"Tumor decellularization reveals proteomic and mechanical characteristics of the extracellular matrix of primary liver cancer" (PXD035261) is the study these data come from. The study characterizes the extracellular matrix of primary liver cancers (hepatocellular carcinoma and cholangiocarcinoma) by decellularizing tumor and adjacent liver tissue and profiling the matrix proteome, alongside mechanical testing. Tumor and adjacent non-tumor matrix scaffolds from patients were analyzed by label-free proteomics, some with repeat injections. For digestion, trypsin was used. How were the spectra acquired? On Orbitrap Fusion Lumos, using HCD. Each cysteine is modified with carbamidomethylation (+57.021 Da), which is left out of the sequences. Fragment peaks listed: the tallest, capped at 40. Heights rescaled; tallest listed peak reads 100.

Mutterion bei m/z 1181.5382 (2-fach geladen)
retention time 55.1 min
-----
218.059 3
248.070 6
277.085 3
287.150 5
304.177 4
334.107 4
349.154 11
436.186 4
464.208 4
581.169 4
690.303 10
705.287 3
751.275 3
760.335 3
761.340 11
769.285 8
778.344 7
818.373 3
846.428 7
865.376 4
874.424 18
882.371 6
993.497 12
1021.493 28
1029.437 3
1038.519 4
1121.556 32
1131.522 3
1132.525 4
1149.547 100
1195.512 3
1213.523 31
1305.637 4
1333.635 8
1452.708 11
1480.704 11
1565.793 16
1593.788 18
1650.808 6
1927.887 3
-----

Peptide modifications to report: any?
Yes, the peptide is modified: oxidation on M15.

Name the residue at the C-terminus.
That is leucine or isoleucine (L/I).

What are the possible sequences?
1) FRCPEALFQPSFLGM[Oxidation]ESCGI	99%

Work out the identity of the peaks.
349.154 = y3, 436.186 = y4, 769.285 = y7, 882.371 = y8, 1029.437 = y9, 1213.523 = y11, 304.177 = b2, 464.208 = b3, 690.303 = b5, 761.340 = b6, 874.424 = b7, 1021.493 = b8, 1149.547 = b9, 1333.635 = b11, 1480.704 = b12, 1593.788 = b13, 1650.808 = b14, 705.287 = y7-CH4SO, 751.275 = y7-H2O, 818.373 = y8-CH4SO, 1195.512 = y11-H2O, 287.150 = b2-NH3, 1132.525 = b9-NH3, 846.428 = a7, 993.497 = a8, 1121.556 = a9, 1305.637 = a11, 1452.708 = a12, 1565.793 = a13, 218.059 = internal CG, 248.070 = internal SC, 277.085 = internal M[Oxidation]E, 334.107 = internal GM[Oxidation]E

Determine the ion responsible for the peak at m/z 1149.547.
The peak at m/z 1149.547 comes from b9, that is, the first 9 residues (FRCPEALFQ), charge 1+.

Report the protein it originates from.
Actin, cytoplasmic 2 (ACTG1, P63261), residues 255 to 274; it is shared, with other genes numbering 1.

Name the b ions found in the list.
b2, b3, b5, b6, b7, b8, b9, b11, b12, b13 and b14.